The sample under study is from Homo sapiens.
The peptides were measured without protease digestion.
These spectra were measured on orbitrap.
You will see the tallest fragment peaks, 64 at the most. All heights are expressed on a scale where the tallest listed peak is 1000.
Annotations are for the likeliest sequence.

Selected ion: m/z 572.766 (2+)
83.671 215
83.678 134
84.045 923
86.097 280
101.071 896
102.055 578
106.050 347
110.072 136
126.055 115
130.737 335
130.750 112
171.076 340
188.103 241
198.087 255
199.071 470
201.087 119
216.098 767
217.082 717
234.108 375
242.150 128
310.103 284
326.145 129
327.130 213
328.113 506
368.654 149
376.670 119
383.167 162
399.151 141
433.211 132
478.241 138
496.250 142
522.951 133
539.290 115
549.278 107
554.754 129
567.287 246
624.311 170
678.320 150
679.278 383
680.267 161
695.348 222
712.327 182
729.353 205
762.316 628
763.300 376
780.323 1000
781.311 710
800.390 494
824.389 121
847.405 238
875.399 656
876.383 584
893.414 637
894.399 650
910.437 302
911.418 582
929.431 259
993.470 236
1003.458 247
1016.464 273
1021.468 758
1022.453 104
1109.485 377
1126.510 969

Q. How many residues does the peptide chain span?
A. Residues: 11.

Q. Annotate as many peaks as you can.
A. 106.050 = y1 +S, 234.108 = y2 +Q, 729.353 = y7, 800.390 = y8 +A, 929.431 = y9 +E, 1016.464 = y10 +S, 216.098 = b2 +QS, 911.418 = b9, 217.082 = y2-NH3, 567.287 = y5-H2O, 712.327 = y7-NH3, 198.087 = b2-H2O, 199.071 = b2-NH3, 327.130 = b3-H2O, 328.113 = b3-NH3, 399.151 = b4-NH3, 679.278 = b7-H2O, 680.267 = b7-NH3, 780.323 = b8-H2O, 781.311 = b8-NH3, 893.414 = b9-H2O, 894.399 = b9-NH3, 1021.468 = b10-H2O, 1022.453 = b10-NH3, 101.071 = a1, 188.103 = a2, 201.087 = internal EA, 242.150 = internal LQ, 326.145 = internal SHT, 383.167 = internal GSHT, 84.045 = immonium E-H2O, 86.097 = immonium L/I, 102.055 = immonium E, 110.072 = immonium H

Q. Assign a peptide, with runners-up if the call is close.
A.
#1 QSEAGSHTLQS, probability 99%

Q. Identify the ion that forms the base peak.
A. The peak at m/z 780.323 comes from b8-H2O, that is, the first 8 residues (QSEAGSHT), charge 1+ after loss of water.

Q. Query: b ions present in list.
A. b2 and b9.

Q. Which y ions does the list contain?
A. y1, y2, y7, y8, y9 and y10.

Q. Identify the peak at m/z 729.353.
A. That's y7 at m/z 729.353, in other words the last 7 residues (GSHTLQS), charge 1+.